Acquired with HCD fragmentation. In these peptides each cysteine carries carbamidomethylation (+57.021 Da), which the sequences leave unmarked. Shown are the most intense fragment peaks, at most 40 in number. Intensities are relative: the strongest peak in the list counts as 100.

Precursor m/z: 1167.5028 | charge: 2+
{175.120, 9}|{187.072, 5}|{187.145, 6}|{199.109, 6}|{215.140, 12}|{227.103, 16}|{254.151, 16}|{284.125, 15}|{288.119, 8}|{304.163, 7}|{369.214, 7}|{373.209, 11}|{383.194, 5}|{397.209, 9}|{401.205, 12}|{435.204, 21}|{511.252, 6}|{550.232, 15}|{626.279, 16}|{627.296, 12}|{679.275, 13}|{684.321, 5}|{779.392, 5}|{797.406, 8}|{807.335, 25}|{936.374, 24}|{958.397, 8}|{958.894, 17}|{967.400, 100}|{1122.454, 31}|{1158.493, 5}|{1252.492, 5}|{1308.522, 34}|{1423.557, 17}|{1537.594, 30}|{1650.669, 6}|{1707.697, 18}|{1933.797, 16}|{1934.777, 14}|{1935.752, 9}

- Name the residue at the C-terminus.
  Arginine, R.

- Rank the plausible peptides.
  #1 LTGEPEGLNDGEWEQEDMER 99%

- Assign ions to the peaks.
  - 175.120: y1
- 187.072: internal GE
- 187.145: a2
- 199.109: internal EP-CO
- 215.140: b2
- 227.103: internal EP
- 254.151: b3-H2O
- 284.125: internal GEP
- 288.119: internal TGE
- 304.163: y2
- 373.209: a4
- 383.194: b4-H2O
- 397.209: internal PEGL
- 401.205: b4
- 435.204: y3
- 511.252: internal PEGLN
- 550.232: y4
- 626.279: internal PEGLND
- 627.296: b6
- 679.275: y5
- 684.321: b7
- 779.392: b8-H2O
- 797.406: b8
- 807.335: y6
- 936.374: y7
- 958.397: y16-H2O²⁺
- 958.894: y16-NH3²⁺
- 967.400: y16²⁺
- 1122.454: y8
- 1158.493: p-H2O²⁺
- 1308.522: y10
- 1423.557: y11
- 1537.594: y12
- 1650.669: y13
- 1707.697: y14
- 1933.797: y16

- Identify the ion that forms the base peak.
  You are looking at y16²⁺ at m/z 967.400, which corresponds to the last 16 residues (PEGLNDGEWEQEDMER), charge 2+.

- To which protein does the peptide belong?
  Rho guanine nucleotide exchange factor 35 (ARHGEF35, A5YM69), residues 293 to 312; it is shared, with other genes numbering 1.

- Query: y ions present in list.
  y1, y2, y3, y4, y5, y6, y7, y8, y10, y11, y12, y13, y14 and y16.

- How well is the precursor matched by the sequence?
  That is an error of +6.7 ppm, since the calculated m/z is 1167.4950.